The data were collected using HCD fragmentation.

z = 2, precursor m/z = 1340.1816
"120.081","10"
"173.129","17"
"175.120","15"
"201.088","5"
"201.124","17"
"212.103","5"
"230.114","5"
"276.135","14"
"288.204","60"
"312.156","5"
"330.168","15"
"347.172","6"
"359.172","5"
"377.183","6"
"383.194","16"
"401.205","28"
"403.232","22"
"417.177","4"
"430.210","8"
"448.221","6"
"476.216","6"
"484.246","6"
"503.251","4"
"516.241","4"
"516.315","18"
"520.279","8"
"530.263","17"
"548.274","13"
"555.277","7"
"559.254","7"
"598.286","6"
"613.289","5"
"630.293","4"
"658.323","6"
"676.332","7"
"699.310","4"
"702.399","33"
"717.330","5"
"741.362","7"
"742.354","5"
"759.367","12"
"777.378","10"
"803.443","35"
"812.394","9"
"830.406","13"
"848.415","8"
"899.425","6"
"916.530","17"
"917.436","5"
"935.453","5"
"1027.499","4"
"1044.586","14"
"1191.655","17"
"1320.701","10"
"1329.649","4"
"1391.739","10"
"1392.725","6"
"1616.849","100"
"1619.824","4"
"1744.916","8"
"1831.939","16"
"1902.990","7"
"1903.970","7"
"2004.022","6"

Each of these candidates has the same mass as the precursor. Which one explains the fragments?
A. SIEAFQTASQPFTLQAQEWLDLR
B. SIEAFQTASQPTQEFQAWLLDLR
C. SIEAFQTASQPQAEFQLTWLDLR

Choice C (SIEAFQTASQPQAEFQLTWLDLR).

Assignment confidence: 0.99
Peak annotations: 1616.849 (y13); 288.204 (y2); 803.443 (y6); 702.399 (y5); 401.205 (b4); 403.232 (y3); 516.315 (y4); 201.124 (b2); 173.129 (a2); 1191.655 (y9); 916.530 (y7); 530.263 (b5-H2O); 383.194 (b4-H2O); 1831.939 (y15); 330.168 (b3); 175.120 (y1); 276.135 (FQ internal); 1044.586 (y8); 548.274 (b5); 830.406 (b8-H2O); 759.367 (b7-H2O); 120.081 (immonium F); 1320.701 (y10); 777.378 (b7); 1391.739 (y11); 1744.916 (y14); 848.415 (b8); 520.279 (a5); 1902.990 (y16); 676.332 (b6); 476.216 (EAFQ internal); 448.221 (AFQT internal); 347.172 (AFQ internal); 377.183 (FQT internal); 658.323 (b6-H2O); 2004.022 (y17); 312.156 (b3-H2O); 359.172 (FQT-H2O internal); 201.088 (EA internal); 230.114 (QT internal); 212.103 (QT-H2O internal); 935.453 (b9); 917.436 (b9-H2O)